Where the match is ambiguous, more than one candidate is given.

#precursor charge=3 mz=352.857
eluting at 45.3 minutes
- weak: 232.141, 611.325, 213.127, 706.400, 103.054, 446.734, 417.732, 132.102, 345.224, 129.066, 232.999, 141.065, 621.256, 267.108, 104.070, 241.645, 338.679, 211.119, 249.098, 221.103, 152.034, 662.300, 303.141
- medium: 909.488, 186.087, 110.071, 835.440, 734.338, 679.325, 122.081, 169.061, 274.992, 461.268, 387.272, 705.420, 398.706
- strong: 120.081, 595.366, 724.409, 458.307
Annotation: y1+ = 132.102, y3+ = 387.272, y4+ = 458.307, y5+ = 595.366, y6+ = 724.409, y8+ = 909.488, y6-H2O+ = 706.400, y7-NH3+ = 835.440, y7-H2O++ = 417.732, y8-NH3++ = 446.734, int GQ = 186.087, int EH-H2O = 249.098, int EH = 267.108, immonium H = 110.071, immonium F = 120.081
Best candidate: FGQEHARVL
Confidence: 99%
Could also be: none found
Modified residues: none
Formula: C47H73N15O13
Bonds covered: 6 of 8
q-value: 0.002
From protein: DmX-like protein 2 (DMXL2, Q8TDJ6)
Taxon: Homo sapiens
Order not fixed by the main ion series: G2-Q3, R7-V8

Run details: The material is from Homo sapiens. Conditions of this sample: strain: CD4.221 HLA-C*03:03 transfectant; material: B cell line cells; treatment: HIV-1 NL4-3 infection; extract: HLA class I-bound peptides (W6/32 immunoprecipitation). These are peptides measured without any protease digest. Which instrument? Orbitrap Fusion Lumos.